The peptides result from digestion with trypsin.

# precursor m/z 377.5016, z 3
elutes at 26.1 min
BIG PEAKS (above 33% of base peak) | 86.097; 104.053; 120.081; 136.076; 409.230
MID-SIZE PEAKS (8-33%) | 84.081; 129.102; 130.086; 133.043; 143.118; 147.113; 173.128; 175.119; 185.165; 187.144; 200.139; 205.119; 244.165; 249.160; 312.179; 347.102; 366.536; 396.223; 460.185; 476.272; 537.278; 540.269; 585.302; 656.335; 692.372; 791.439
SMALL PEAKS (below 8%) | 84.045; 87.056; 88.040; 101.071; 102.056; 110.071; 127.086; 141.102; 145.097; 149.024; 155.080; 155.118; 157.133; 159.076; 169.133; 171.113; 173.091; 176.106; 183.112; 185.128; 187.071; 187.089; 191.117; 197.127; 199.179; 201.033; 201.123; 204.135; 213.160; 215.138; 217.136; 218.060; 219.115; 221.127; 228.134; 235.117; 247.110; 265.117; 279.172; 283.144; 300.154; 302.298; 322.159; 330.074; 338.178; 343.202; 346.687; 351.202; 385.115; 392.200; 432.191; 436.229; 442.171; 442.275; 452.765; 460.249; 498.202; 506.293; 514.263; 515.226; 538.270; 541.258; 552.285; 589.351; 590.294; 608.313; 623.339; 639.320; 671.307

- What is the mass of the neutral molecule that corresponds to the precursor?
  Neutral mass: 1129.483 Da; formula: (m/z − 1.00728) × 3.

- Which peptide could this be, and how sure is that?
  C[Carbamidomethyl]GELMMPHR, very high, 99%

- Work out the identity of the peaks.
  175.12 [y1], 312.18 [y2], 409.23 [y3], 205.12 [y3²⁺], 540.27 [y4], 671.31 [y5], 218.06 [b2], 347.10 [b3], 460.19 [b4], 392.20 [y3-NH3], 442.17 [b4-H2O], 133.04 [a1], 432.19 [a4], 300.15 [internal GEL], 84.05 [immonium E-H2O], 86.10 [immonium L/I], 102.06 [immonium E], 104.05 [immonium M], 110.07 [immonium H]

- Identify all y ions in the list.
  y1, y2, y3, y4 and y5.

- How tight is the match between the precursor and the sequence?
  The m/z should be 377.5016 in theory, so the error is -0.1 ppm.

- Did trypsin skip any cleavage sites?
  Missed cleavages: none.